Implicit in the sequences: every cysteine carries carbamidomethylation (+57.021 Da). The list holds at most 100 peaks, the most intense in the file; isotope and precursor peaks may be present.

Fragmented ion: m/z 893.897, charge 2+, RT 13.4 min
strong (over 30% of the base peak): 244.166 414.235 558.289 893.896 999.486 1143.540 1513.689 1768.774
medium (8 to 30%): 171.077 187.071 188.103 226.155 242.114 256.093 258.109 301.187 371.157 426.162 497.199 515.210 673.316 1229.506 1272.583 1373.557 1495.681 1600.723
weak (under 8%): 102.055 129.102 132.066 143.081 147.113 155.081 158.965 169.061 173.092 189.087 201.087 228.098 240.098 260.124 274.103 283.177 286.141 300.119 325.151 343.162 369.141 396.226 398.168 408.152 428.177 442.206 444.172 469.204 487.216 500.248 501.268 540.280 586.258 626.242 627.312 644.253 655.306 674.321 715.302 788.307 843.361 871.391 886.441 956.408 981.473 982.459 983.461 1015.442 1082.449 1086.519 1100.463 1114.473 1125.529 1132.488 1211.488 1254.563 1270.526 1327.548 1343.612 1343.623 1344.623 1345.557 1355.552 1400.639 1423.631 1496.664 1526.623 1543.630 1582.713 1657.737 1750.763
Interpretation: EGSP(+15.99)GAEGSP(+15.99)GRDGSP(+15.99)GPK
Conf.: 75%
Alternatives: none of these, probability 25%
Precursor neutral mass: 1785.779 Da
What each peak is:
102.055,a1
129.102,y1-H2O
143.081,internal-P(+15.99)G-CO
147.113,y1
155.081,internal-GP
169.061,b2-H2O
171.077,internal-P(+15.99)G
173.092,internal-SP(+15.99)-CO
187.071,b2
201.087,internal-SP(+15.99)
226.155,y2-H2O
240.098,internal-GSP(+15.99)-H2O
242.114,internal-P(+15.99)GA
244.166,y2
256.093,b3-H2O
258.109,internal-GSP(+15.99)
274.103,b3
283.177,y3-H2O
301.187,y3
369.141,b4-H2O
371.157,internal-P(+15.99)GAE
396.226,y4-H2O
414.235,y4
426.162,b5-H2O
428.177,internal-P(+15.99)GAEG
442.206,internal-P(+15.99)GRD
444.172,b5
487.216,a6
497.199,b6-H2O
500.248,y10 2+
501.268,y5
515.210,b6
540.280,y6-H2O
558.289,y6
586.258,internal-P(+15.99)GRDGS
626.242,b7-H2O
644.253,b7
655.306,y7-H2O
673.316,y7
674.321,y7 isotope
788.307,b9
886.441,y9
893.896,prec 2+
981.473,y10-H2O
982.459,y10-NH3
983.461,y10-NH3 isotope
999.486,y10
1086.519,y11
1114.473,b12
1125.529,y12-H2O
1143.540,y12
1211.488,b13-H2O
1229.506,b13
1254.563,y13-H2O
1272.583,y13
1343.623,y14
1344.623,y14 isotope
1345.557,a15
1355.552,b15-H2O
1373.557,b15
1400.639,y15
1495.681,y16-H2O
1496.664,y16-NH3
1513.689,y16
1543.630,b17
1582.713,y17-H2O
1600.723,y17
1657.737,y18

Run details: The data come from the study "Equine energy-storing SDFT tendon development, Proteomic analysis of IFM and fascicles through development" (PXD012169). Source organism: Equus caballus. The proteins underwent trypsin digestion. Data were collected on Q Exactive.